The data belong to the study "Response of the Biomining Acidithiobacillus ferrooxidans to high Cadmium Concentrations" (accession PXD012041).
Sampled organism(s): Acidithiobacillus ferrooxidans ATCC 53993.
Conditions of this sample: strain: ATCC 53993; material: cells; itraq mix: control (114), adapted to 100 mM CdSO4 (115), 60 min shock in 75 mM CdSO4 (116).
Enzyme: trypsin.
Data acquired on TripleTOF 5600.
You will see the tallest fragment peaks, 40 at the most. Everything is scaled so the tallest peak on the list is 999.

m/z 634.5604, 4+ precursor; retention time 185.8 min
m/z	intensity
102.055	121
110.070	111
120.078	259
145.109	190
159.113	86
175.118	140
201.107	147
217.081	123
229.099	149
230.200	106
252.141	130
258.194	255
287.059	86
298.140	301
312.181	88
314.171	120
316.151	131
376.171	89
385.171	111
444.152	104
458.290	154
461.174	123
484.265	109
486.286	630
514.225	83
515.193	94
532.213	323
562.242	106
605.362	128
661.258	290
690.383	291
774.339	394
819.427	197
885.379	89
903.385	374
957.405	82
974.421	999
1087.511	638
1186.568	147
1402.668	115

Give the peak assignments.
175.12 -> y1+ +R; 312.18 -> y2+ +H; 461.17 -> y3+ +C(mmts); 532.21 -> y4+ +A; 661.26 -> y5+ +E; 774.34 -> y6+ +L; 903.39 -> y7+ +E; 974.42 -> y8+ +A; 1087.51 -> y9+ +I; 1186.57 -> y10+ +V; 1402.67 -> y12+ +DT; 258.19 -> b1+ +(itraq4)-L; 486.29 -> b3+ +PM; 690.38 -> b5+ +FG; 819.43 -> b6+ +E; 444.15 -> y3-NH3+; 515.19 -> y4-NH3+; 885.38 -> y7-H2O+; 957.41 -> y8-NH3+; 230.20 -> a1+; 458.29 -> a3+; 201.11 -> internal-PM-CO; 217.08 -> internal-DT; 229.10 -> internal-PM; 298.14 -> internal-VDT-H2O; 314.17 -> internal-IAE; 316.15 -> internal-VDT; 376.17 -> internal-PMF; 102.06 -> immonium E; 110.07 -> immonium H; 145.11 -> cleaved tag

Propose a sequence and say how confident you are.
(itraq4)-LPMFGEQSVDTVIAELEAC(mmts)HR (confident)

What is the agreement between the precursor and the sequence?
The calculated m/z is 634.5595, so the error is +1.4 ppm.

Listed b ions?
b1, b3, b5 and b6.